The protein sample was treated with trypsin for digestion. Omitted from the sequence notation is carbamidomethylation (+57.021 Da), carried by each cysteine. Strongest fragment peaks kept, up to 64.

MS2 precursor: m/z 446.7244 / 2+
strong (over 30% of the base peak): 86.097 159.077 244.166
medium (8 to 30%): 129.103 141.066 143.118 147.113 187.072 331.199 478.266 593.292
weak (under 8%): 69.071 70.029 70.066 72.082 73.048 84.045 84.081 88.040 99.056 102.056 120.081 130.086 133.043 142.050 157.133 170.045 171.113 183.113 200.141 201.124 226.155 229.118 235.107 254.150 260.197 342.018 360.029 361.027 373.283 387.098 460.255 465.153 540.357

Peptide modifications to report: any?
Modifications to report: none.

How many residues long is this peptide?
A total of 8 residues.

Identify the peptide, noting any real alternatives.
DAIDFSPK - 0.99

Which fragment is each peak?
immonium P (70.066) | immonium K-NH3 (84.081) | immonium L/I (86.097) | a1 (88.040) | immonium F (120.081) | y1-H2O (129.103) | y1-NH3 (130.086) | y1 (147.113) | a2 (159.077) | b2 (187.072) | internal ID-CO (201.124) | y2-H2O (226.155) | internal ID (229.118) | internal FS (235.107) | y2 (244.166) | y3 (331.199) | y4-H2O (460.255) | y4 (478.266) | y5 (593.292)

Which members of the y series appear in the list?
y1, y2, y3, y4 and y5.

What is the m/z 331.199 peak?
m/z 331.199 is assigned as y3, that is, the last 3 residues (SPK), charge 1+.

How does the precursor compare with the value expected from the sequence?
The theoretical m/z is 446.7242, which gives an error of +0.5 ppm.